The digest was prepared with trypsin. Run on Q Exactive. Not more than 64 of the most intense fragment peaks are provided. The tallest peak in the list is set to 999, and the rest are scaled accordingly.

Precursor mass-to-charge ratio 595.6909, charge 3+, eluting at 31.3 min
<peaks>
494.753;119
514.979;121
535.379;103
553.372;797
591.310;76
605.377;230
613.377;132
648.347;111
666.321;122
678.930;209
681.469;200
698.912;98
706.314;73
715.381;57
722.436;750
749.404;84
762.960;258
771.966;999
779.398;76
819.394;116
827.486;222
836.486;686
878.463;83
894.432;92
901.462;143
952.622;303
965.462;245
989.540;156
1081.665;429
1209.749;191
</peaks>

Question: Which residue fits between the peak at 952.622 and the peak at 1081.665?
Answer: The gap amounts to 129.043; the matching residue is glutamate (E) at residue mass 129.043.

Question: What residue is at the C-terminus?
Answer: Lysine, written K.

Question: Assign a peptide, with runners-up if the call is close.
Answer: IEVSFKEGTLKPPVIK (prob. 99%)

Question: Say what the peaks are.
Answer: y14+++ 514.979, y5 553.372, y11++ 605.377, y6 681.469, y13++ 722.436, y14-H2O++ 762.960, y14++ 771.966, y15-H2O++ 827.486, y15++ 836.486, y9 952.622, y10 1081.665, y11 1209.749